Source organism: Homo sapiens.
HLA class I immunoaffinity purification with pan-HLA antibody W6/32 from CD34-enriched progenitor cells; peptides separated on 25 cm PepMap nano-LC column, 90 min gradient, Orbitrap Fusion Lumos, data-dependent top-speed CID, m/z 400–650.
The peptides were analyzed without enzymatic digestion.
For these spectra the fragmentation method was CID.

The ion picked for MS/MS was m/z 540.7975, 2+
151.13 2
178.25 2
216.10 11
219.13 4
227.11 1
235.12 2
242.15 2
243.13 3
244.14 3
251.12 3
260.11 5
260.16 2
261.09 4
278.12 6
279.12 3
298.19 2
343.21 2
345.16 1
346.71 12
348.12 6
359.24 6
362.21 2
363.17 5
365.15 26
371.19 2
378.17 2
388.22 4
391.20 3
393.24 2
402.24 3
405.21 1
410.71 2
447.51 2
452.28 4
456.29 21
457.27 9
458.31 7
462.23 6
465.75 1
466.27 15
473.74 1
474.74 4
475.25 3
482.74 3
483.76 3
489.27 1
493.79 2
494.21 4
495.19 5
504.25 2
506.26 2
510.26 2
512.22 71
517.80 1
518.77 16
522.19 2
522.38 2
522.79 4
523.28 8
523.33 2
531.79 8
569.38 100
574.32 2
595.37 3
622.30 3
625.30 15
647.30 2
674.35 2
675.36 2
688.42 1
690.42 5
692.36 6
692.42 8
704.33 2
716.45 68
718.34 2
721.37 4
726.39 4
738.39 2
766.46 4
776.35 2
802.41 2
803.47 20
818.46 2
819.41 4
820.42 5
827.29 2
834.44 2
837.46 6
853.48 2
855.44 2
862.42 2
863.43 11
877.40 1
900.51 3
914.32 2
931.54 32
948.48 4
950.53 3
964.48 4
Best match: SRVLIFSQM - firm
Mods: none | Elemental formula: C48H81N13O13S | Theoretical neutral mass: 1079.5798 Da | Precursor error: +0.6 ppm | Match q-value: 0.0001
Assignments:
216.10  int(SQ)
227.11  b2-NH3
244.14  b2
260.11  y2-H2O
261.09  y2-NH3
278.12  y2
343.21  b3
345.16  int(FSQ-H2O)
348.12  y3-NH3
363.17  int(FSQ)
365.15  y3
393.24  b7-H2O^2+
402.24  b7^2+
456.29  b4
457.27  b8-H2O^2+
466.27  b8^2+
494.21  y4-H2O
495.19  y4-NH3
512.22  y4
531.79  precursor-H2O^2+
569.38  b5
625.30  y5
716.45  b6
738.39  y6
803.47  b7
837.46  y7
931.54  b8